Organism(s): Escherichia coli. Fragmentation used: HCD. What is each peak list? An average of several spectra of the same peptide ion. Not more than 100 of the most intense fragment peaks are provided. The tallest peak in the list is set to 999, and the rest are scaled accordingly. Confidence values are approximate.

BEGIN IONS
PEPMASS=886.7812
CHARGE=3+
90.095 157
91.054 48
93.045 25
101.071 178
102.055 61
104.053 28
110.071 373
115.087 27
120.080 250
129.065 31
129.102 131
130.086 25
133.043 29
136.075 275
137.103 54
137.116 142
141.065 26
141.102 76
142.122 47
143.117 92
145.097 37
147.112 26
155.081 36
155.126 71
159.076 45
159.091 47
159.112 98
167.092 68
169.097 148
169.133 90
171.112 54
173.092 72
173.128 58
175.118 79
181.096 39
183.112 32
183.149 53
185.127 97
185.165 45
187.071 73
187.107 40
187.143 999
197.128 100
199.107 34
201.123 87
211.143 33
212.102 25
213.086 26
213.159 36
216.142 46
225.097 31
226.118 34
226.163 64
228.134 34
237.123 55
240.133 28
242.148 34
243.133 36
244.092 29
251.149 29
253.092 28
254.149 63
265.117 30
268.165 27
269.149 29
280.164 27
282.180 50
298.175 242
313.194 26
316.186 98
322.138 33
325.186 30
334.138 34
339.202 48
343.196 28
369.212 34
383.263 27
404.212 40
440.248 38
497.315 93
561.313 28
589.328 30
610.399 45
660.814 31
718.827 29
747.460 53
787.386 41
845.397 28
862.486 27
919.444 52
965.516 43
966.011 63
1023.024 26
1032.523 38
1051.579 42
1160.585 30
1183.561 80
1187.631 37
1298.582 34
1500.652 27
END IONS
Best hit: TLTISDNGVGMTR(cit)DEVIDHLGTIAK(deam) 0.40 or TLTISDN(deam)GVGMTRDEVIDHLGTIAK(deam) 0.20
The peaks do not settle the modification site.
Peaks accounted for for the leading candidate: 102.055 = imm. E, 104.053 = imm. M, 110.071 = y2(2+), 130.086 = y1-H2O, 187.143 = a2, 197.128 = b2-H2O, 201.123 = y2-H2O, 298.175 = b3-H2O, 316.186 = b3, 343.196 = int(GTIA), 787.386 = b15-H2O(2+)